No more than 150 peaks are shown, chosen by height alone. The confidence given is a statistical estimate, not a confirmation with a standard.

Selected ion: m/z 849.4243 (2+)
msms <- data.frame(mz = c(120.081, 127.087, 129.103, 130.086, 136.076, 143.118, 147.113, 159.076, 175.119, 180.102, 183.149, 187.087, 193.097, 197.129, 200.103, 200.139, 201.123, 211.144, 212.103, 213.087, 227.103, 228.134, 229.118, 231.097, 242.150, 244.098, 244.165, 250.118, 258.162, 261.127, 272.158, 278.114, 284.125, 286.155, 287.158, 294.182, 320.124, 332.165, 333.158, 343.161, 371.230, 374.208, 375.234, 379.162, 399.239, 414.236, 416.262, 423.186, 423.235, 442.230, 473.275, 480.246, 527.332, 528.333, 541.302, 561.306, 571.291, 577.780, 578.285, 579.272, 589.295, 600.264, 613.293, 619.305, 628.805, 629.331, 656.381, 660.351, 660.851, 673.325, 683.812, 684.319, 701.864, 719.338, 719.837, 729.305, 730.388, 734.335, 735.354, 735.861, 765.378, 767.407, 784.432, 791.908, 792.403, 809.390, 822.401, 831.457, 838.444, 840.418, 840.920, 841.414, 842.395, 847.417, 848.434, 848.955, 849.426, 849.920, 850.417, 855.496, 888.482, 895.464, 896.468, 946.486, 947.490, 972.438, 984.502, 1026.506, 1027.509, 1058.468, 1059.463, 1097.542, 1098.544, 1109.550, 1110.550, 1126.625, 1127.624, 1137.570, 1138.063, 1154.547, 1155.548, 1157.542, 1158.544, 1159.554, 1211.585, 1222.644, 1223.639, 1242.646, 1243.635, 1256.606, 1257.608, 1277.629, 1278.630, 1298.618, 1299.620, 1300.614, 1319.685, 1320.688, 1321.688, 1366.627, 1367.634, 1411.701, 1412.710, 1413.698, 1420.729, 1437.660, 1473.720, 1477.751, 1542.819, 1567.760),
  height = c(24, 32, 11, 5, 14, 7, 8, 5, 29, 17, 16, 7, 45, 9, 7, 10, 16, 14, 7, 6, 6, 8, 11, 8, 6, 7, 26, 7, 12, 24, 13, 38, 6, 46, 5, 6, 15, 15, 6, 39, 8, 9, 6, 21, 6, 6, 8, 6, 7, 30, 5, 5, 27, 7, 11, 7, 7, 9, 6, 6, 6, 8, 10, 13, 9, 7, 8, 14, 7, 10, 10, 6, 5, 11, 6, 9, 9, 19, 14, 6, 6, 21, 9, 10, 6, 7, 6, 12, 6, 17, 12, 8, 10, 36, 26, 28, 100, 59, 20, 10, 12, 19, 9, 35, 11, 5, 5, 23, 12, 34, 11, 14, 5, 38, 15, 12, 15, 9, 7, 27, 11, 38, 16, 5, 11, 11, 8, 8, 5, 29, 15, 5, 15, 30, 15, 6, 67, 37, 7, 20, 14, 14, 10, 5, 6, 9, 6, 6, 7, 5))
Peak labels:
136.076 → imm(Y)
175.119 → y1
193.097 → a1
250.118 → a2
278.114 → b2
374.208 → PLY internal
375.234 → y3
379.162 → b3
473.275 → PLYV internal
561.306 → a5
571.291 → b5-H2O
589.295 → b5
619.305 → y5
660.351 → y11^2
660.851 → y11^2 isotope
701.864 → y12-H2O^2
734.335 → y6
840.418 → parent-H2O^2
840.920 → parent-H2O^2 isotope
847.417 → y7
849.426 → parent^2
849.920 → parent^2 isotope
850.417 → parent^2 2nd isotope
946.486 → y8
947.490 → y8 isotope
1109.550 → y9
1110.550 → y9 isotope
1222.644 → y10
1223.639 → y10 isotope
1319.685 → y11
1320.688 → y11 isotope
1321.688 → y11 2nd isotope
1420.729 → y12
1477.751 → y13
Possible identities:
* (+57.02)-YGTPLYVLDEDTVR, highly likely, 85%
Mods: carbamidomethylation on the N-terminus
Precursor error: +1.9 ppm
Share of listed intensity explained: 34%
Neutral mass: 1696.834 Da

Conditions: Sample conditions: organism: Synechococcus; treatment: cyanophage infection. Peptides were produced with trypsin as the protease. MS/MS on Q Exactive, fragmentation by HCD.